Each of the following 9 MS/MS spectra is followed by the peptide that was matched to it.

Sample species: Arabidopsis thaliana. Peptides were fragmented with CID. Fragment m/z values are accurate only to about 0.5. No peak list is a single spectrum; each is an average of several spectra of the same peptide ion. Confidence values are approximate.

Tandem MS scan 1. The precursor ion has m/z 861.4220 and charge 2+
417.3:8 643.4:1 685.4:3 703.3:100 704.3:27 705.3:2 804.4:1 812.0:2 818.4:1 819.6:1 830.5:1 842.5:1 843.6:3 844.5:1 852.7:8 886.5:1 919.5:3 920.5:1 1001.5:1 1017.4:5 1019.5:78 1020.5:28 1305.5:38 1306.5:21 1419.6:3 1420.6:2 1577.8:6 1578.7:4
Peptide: [iTRAQ4plex]-K[iTRAQ4plex]PC[Carbamidomethyl]ETDPSSEQR (prob. 90%)
Explained peaks:
417.3 8 b1
643.4 1 ?
685.4 3 y6-18
703.3 100 y6
704.3 27 y6+i
705.3 2 ?
804.4 1 ?
812.0 2 ?
818.4 1 ?
819.6 1 ?
830.5 1 ?
842.5 1 ?
843.6 3 ?
844.5 1 ?
852.7 8 precursor-18^2
886.5 1 b5-18
919.5 3 y8
920.5 1 y8+i
1001.5 1 b6-18
1017.4 5 ?
1019.5 78 b6
1020.5 28 b6+i
1305.5 38 y11
1306.5 21 y11+i
1419.6 3 b10
1420.6 2 b10+i
1577.8 6 ?
1578.7 4 ?

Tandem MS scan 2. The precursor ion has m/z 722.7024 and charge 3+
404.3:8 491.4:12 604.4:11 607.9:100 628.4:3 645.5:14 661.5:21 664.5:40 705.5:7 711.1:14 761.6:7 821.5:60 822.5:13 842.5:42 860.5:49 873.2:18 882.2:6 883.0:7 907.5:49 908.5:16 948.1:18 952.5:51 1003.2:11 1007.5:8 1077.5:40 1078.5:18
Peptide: [iTRAQ4plex]-ENGSLFDVAHMC[Carbamidomethyl]GLSLK[iTRAQ4plex] (prob. 99%)
Explained peaks:
404.3 8 y2
491.4 12 y3
604.4 11 y4
607.9 100 b10^2
628.4 3 b5-17
645.5 14 b5
661.5 21 y5
664.5 40 b11-18^2
705.5 7 ?
711.1 14 ?
761.6 7 y12^2
821.5 60 y6
822.5 13 y6+i
842.5 42 ?
860.5 49 ?
873.2 18 b15-18^2
882.2 6 b15^2
883.0 7 ?
907.5 49 b7
908.5 16 b7+i
948.1 18 ?
952.5 51 y7
1003.2 11 ?
1007.5 8 ?
1077.5 40 b9
1078.5 18 b9+i

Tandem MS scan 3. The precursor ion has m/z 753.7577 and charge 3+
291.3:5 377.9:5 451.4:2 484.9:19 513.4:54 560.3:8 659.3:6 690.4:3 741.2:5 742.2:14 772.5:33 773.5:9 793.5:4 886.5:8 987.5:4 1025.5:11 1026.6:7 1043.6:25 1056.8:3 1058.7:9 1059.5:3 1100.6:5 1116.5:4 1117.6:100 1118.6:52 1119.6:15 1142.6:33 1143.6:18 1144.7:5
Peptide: [iTRAQ4plex]-ALNDTIITGVPTTINYHK[iTRAQ4plex] (prob. 90%)
Explained peaks:
291.3 5 y1
377.9 5 ?
451.4 2 ?
484.9 19 ?
513.4 54 b9-18^2
560.3 8 ?
659.3 6 b5
690.4 3 ?
741.2 5 ?
742.2 14 ?
772.5 33 b6
773.5 9 b6+i
793.5 4 ?
886.5 8 ?
987.5 4 ?
1025.5 11 b9-18
1026.6 7 b9-18+i
1043.6 25 b9
1056.8 3 ?
1058.7 9 ?
1059.5 3 ?
1100.6 5 y8-17
1116.5 4 ?
1117.6 100 y8
1118.6 52 y8+i
1119.6 15 ?
1142.6 33 b10
1143.6 18 b10+i
1144.7 5 ?

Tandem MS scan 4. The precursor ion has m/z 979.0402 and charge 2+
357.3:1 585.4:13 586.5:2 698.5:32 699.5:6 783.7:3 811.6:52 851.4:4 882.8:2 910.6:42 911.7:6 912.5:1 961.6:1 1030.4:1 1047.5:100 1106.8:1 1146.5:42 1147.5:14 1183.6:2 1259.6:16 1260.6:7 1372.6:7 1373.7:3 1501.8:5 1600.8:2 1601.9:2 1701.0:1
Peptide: [iTRAQ4plex]-IVVELIVPVAC[Carbamidomethyl]EQGMR (prob. 90%)
Explained peaks:
357.3 1 b2
585.4 13 b4
586.5 2 b4+i
698.5 32 b5
699.5 6 b5+i
783.7 3 a6
811.6 52 b6
851.4 4 y7
882.8 2 ?
910.6 42 b7
911.7 6 b7+i
912.5 1 ?
961.6 1 ?
1030.4 1 y9-17
1047.5 100 y9
1106.8 1 b9
1146.5 42 y10
1147.5 14 y10+i
1183.6 2 ?
1259.6 16 y11
1260.6 7 y11+i
1372.6 7 y12
1373.7 3 y12+i
1501.8 5 y13
1600.8 2 y14
1601.9 2 y14+i
1701.0 1 ?

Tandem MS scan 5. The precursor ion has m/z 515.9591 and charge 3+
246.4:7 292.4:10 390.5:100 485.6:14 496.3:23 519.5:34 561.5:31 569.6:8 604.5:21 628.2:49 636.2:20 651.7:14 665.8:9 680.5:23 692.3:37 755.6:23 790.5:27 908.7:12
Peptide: [iTRAQ4plex]-LRHEVEEFAK[iTRAQ4plex] (prob. 95%)
Explained peaks:
246.4 7 y3-18^2
292.4 10 ?
390.5 100 b5^2
485.6 14 ?
496.3 23 ?
519.5 34 b7^2
561.5 31 ?
569.6 8 ?
604.5 21 ?
628.2 49 b9^2
636.2 20 y9-18^2 or y9-17^2
651.7 14 ?
665.8 9 ?
680.5 23 b4
692.3 37 ?
755.6 23 ?
790.5 27 ?
908.7 12 b6

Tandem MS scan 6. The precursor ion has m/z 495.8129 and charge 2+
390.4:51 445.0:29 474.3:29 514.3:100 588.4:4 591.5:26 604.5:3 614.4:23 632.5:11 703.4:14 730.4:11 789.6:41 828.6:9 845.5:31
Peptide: [iTRAQ4plex]-GGAALSVK[iTRAQ4plex] (prob. 90%)
Explained peaks:
390.4 51 y2
445.0 29 ?
474.3 29 ?
514.3 100 b5
588.4 4 ?
591.5 26 ?
604.5 3 ?
614.4 23 ?
632.5 11 ?
703.4 14 ?
730.4 11 ?
789.6 41 y7
828.6 9 ?
845.5 31 ?

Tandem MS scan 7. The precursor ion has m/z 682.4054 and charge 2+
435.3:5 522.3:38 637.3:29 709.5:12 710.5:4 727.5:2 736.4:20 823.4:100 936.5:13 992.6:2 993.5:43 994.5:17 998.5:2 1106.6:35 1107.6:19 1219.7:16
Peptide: [iTRAQ4plex]-IIGISVDSSGK[iTRAQ4plex] (prob. 99%)
Explained peaks:
435.3 5 y3
522.3 38 y4
637.3 29 y5
709.5 12 b6-18
710.5 4 ?
727.5 2 b6
736.4 20 y6
823.4 100 y7
936.5 13 y8
992.6 2 ?
993.5 43 y9
994.5 17 y9+i
998.5 2 b9-18
1106.6 35 y10
1107.6 19 y10+i
1219.7 16 ?

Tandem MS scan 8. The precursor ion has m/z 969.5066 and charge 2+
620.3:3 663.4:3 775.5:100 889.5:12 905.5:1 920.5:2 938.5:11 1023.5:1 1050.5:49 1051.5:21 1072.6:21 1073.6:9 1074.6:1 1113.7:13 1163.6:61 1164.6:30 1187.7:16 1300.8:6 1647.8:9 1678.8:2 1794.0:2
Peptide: [iTRAQ4plex]-DGGTYIDAILPGGSADK[iTRAQ4plex] (prob. 90%)
Explained peaks:
620.3 3 b5-18
663.4 3 ?
775.5 100 y7
889.5 12 ?
905.5 1 ?
920.5 2 ?
938.5 11 ?
1023.5 1 ?
1050.5 49 b9
1051.5 21 b9+i
1072.6 21 y10
1073.6 9 y10+i
1074.6 1 ?
1113.7 13 ?
1163.6 61 b10
1164.6 30 b10+i
1187.7 16 y11
1300.8 6 y12
1647.8 9 b16
1678.8 2 y16
1794.0 2 ?

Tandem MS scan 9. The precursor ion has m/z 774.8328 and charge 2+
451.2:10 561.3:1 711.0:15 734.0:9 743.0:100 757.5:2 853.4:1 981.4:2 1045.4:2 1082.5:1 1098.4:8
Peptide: [iTRAQ4plex]-EETGAGM[Oxidation]M[Oxidation]DC[Carbamidomethyl]K[iTRAQ4plex] (prob. 90%)
Explained peaks:
451.2 10 y2
561.3 1 b4
711.0 15 ?
734.0 9 ?
743.0 100 ?
757.5 2 ?
853.4 1 ?
981.4 2 ?
1045.4 2 y8
1082.5 1 ?
1098.4 8 b9